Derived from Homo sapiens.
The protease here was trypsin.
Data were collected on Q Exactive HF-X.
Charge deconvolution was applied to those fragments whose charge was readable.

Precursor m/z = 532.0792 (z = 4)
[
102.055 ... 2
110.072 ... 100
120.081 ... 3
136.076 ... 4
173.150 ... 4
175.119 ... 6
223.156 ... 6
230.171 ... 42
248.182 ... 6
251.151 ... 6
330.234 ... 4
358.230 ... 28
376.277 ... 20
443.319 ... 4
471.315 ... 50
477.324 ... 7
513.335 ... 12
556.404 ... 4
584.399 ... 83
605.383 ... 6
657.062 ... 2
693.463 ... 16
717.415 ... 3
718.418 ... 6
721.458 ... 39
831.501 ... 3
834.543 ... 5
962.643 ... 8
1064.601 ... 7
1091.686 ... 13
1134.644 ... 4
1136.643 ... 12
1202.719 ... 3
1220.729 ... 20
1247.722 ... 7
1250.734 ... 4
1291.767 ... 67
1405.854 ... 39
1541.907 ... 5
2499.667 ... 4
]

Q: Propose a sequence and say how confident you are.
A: [TMT6plex]-QLLHLAEEK[TMT6plex]QTK[TMT6plex]
Chance of being right: 99%

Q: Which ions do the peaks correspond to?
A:
- 102.06: Imm-E
- 110.07: Imm-H
- 223.16: internal-LH-CO
- 230.17: cleaved tag
- 251.15: internal-LH
- 330.23: a1
- 358.23: b1
- 376.28: y1
- 443.32: a2
- 471.32: b2
- 477.32: y2
- 556.40: a3
- 584.40: b3
- 605.38: y3
- 693.46: a4
- 721.46: b4
- 834.54: b5
- 962.64: y4
- 1091.69: y5
- 1202.72: y6-H2O
- 1220.73: y6
- 1291.77: y7
- 1541.91: y9

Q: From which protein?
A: Vigilin (HDLBP, Q00341), residues 715 to 726.